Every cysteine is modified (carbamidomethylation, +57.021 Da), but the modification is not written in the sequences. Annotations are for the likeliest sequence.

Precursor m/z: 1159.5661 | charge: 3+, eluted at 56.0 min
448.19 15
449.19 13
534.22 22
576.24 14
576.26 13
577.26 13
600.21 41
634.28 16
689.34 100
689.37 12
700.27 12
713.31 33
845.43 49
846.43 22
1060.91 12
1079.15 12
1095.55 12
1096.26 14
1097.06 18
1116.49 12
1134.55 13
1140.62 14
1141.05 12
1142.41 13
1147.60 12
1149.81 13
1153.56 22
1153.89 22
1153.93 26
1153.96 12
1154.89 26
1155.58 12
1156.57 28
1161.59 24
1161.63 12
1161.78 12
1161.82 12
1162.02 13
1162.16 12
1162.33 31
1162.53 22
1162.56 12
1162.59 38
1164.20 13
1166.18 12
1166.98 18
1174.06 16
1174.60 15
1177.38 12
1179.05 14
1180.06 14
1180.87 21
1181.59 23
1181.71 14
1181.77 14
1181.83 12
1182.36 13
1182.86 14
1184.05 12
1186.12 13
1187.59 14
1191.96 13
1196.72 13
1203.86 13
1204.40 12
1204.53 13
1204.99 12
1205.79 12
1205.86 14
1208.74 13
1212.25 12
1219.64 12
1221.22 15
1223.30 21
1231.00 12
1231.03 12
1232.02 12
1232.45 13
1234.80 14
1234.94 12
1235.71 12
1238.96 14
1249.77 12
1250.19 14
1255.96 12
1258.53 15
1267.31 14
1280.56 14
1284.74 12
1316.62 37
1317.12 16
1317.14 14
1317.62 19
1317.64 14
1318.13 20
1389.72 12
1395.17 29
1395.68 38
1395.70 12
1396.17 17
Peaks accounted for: 700.27: y5, 1316.62: y23^2+, 448.19: b5, 576.24: b6 +Q, 689.34: b7 +I, 845.43: b9 +GV, 1095.55: b21^2+, 1181.59: b23^2+ +TA, 1238.96: b24^2+ +N, 846.43: b9 13C
Best hit: ASFAAQIGVPIIMHDYLTGGFTANTSLAMYCR (very likely)
Formula: C155H238N40O45S3 | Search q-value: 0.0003 | Protein: Ribulose bisphosphate carboxylase large chain (rbcL, P00878) | Protein positions: 254-285 | Order not fixed by the main ion series: A1-A5, G8-V9, P10-F21, T22-A23, T25-L27, A28-R32

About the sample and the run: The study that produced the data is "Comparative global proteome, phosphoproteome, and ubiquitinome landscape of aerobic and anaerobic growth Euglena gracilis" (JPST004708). The material is from Euglena gracilis. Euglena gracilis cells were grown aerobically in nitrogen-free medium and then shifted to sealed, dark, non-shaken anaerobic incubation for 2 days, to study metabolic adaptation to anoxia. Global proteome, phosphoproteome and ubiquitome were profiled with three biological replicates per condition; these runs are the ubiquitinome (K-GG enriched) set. Recorded for this sample: strain: NIES-48; material: cells; treatment: anaerobic (sealed, dark, no shaking, 2 days); medium: nitrogen-free modified Cramer-Myers medium pH 3.5; extract: K-epsilon-GG ubiquitin remnant peptide enrichment; method: timsTOF HT, 60 min gradient, DDA. The protease here was trypsin. Fragment m/z values are accurate only to about 0.5.